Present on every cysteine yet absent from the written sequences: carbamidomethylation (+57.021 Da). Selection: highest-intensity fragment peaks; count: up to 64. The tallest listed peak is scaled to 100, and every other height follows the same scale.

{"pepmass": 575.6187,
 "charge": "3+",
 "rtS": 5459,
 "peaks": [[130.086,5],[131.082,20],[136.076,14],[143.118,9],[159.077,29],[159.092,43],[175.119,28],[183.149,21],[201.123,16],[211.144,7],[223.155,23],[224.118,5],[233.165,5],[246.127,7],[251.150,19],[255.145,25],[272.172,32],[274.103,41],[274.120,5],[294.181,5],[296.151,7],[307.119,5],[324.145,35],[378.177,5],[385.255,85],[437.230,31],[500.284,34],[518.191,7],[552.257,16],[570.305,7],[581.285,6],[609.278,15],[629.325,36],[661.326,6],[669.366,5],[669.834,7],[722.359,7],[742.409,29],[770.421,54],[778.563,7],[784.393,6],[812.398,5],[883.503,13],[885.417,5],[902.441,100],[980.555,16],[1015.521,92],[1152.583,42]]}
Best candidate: TGDIWHICIEDLPR (prob. 0.99)
Modified residues: only the fixed ones; Chemical formula: C76H117N21O23S; Error: -0.5 ppm; Share of listed intensity explained: 80%; Bonds covered: 13 of 13; Taxon: Cajanus cajan; Measured neutral mass: 1723.834 Da; Order taken from the database: none
Ion assignments:
131.082,a2
159.077,b2
159.092,imm(W)
175.119,y1
183.149,int. LP-28
211.144,int. LP
223.155,int. HI-28
246.127,int. IC-28
251.150,int. HI
255.145,y2-17
272.172,y2
274.103,b3
274.120,int. IC
296.151,int. WH-28
324.145,int. WH
385.255,y3
437.230,int. IWH
500.284,y4
518.191,int. CIED
552.257,int. DIWH
629.325,y5
661.326,y10-17^2
669.834,y10^2
742.409,y6
812.398,y13^2
885.417,y7-17
902.441,y7
1015.521,y8
1152.583,y9

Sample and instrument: The sample analysed here came from Cajanus cajan. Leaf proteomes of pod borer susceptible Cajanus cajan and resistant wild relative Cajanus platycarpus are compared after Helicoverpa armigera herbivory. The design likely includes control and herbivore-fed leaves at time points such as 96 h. Experimental condition: material: leaf. Proteins were cut into peptides with trypsin. The instrument in this experiment was Q Exactive HF.